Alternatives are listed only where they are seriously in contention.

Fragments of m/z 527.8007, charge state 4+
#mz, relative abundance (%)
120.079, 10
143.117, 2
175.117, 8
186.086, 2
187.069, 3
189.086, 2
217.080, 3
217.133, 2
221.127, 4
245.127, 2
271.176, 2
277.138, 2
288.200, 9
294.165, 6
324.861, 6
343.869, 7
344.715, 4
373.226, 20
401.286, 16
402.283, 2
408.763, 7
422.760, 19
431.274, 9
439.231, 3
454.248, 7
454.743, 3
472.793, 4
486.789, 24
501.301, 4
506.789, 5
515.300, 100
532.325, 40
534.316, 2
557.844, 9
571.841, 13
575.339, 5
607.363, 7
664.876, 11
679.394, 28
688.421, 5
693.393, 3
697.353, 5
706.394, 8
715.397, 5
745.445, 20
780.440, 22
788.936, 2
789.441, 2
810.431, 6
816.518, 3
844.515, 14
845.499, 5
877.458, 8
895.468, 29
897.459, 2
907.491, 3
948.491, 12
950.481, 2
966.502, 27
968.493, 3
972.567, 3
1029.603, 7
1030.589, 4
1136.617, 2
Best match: HRPIALGVQGLADTFMLLR
P(correct): 99%
Competing matches: none close
Modified residues: none
Precursor error: +0.6 ppm
Bond coverage: 15 of 18
Observed mass: 2107.174 Da
Order taken from the database: H1-R2, P3-A5
Annotated peaks: imm. F (120.079), y1 (175.117), int(QG) (186.086), int(AD) (187.069), int(DT-28) (189.086), int(DT) (217.080), y2-17 (271.176), b2-17 (277.138), y2 (288.200), b2 (294.165), b9^3 (324.861), b10^3 (343.869), b6^2 (344.715), b7^2 (373.226), y3 (401.286), b8^2 (422.760), y7-18^2 (439.231), b9^2 (486.789), b10-17^2 (506.789), b10^2 (515.300), y4 (532.325), b11^2 (571.841), b5 (575.339), b12^2 (607.363), b13^2 (664.876), y5 (679.394), b6 (688.421), b14-18^2 (706.394), b14^2 (715.397), b7 (745.445), y6 (780.440), b15^2 (788.936), b15^2 M+1 (789.441), a8 (816.518), b8 (844.515), y7-18 (877.458), y7 (895.468), y8-18 (948.491), y8 (966.502), b9 (972.567), b10 (1029.603), y10 (1136.617)

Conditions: The sample: organism: Saccharomyces cerevisiae. Digested with trypsin. Dissociation method: HCD.